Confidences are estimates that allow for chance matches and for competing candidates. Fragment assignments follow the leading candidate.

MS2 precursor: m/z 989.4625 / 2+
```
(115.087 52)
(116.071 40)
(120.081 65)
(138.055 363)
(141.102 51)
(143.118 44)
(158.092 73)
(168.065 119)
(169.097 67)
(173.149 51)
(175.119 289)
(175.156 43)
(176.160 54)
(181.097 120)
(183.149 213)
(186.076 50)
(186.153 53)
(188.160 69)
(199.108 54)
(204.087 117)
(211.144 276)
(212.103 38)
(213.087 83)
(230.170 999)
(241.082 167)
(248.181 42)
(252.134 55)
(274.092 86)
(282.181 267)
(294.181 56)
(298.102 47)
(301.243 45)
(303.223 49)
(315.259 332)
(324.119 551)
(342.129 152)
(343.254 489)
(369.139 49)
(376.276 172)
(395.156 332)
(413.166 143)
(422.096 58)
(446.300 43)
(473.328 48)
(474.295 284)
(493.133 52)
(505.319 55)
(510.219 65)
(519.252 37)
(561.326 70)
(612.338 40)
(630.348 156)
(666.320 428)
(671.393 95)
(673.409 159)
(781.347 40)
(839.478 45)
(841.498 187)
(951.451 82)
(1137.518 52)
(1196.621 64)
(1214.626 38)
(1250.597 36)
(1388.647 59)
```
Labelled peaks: 175.119 = y1+ +R, 519.252 = y4+ +SQE, 666.320 = y5+ +F, 781.347 = y6+ +D, 951.451 = y8+ +GI, 1137.518 = y10+ +GE, 1250.597 = y11+ +I, 343.254 = b1+ +(tmt)-I, 474.295 = b2+ +M, 561.326 = b3+ +S, 158.092 = y1-NH3+, 630.348 = b4-H3PO4+, 1214.626 = b10-H3PO4+, 315.259 = a1+, 446.300 = a2+, 120.081 = Imm-F, 230.170 = intact tag
Call: (tmt)-IMSS(ph)IGEGIDFSQER
Est. probability: 0.95
Other contenders: none in contention
Mods: a TMT 6/10/11-plex tag on the N-terminus and phosphorylation on S4 | Calculated monoisotopic mass: 1976.9117 Da | Error: -0.7 ppm | Protein: Ankyrin repeat and SAM domain-containing protein 1A (ANKS1A, Q92625) | Location: 674-688 | Taxon: Homo sapiens | Observed mass: 1976.910 Da | Order taken from the database: G6-E7, G8-I9, S12-E14

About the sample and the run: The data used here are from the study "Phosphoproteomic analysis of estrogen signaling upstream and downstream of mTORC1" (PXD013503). The sample was sourced from Homo sapiens. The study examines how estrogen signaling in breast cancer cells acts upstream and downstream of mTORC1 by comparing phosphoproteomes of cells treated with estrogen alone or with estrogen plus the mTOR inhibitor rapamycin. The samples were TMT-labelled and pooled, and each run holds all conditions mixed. Sample details: strain: MCF-7; material: cells; mixed conditions: estrogen; estrogen plus rapamycin. Recorded on Q Exactive.